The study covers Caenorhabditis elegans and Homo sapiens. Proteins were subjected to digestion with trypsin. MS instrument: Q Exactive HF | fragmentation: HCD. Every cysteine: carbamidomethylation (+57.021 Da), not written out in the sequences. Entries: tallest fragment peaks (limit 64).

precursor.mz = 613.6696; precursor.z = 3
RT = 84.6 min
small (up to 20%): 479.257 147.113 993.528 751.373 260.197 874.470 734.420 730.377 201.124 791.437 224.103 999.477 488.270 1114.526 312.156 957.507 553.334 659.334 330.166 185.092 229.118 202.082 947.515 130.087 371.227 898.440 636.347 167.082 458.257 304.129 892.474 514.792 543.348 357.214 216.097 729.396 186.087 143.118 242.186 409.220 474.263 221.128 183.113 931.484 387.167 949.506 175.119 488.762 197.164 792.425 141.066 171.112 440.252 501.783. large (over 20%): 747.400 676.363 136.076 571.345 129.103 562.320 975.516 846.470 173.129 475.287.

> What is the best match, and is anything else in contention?
KLDTIYGTTVANSSQLK
Match confidence: 0.99

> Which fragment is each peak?
- y1, 147.11
- y2, 260.20
- y4, 475.29
- y5, 562.32
- y6, 676.36
- y7, 747.40
- y8, 846.47
- y9, 947.52
- y9(2+), 474.26
- b2, 242.19
- b3, 357.21
- b4, 458.26
- b5, 571.35
- b7, 791.44
- b8, 892.47
- b9, 993.53
- y1-H2O, 129.10
- y1-NH3, 130.09
- y3-NH3, 371.23
- y6-NH3, 659.33
- y7-H2O, 729.40
- y7-NH3, 730.38
- b4-H2O, 440.25
- b5-H2O, 553.33
- b8-H2O, 874.47
- b9-H2O, 975.52
- a5, 543.35
- internal-VA-CO, 143.12
- internal-VA, 171.11
- internal-TV-CO, 173.13
- internal-TV-H2O, 183.11
- internal-AN, 186.09
- internal-TV, 201.12
- internal-NS, 202.08
- internal-SQ, 216.10
- internal-LD, 229.12
- internal-LDT-H2O, 312.16
- internal-LDT, 330.17
- immonium Y, 136.08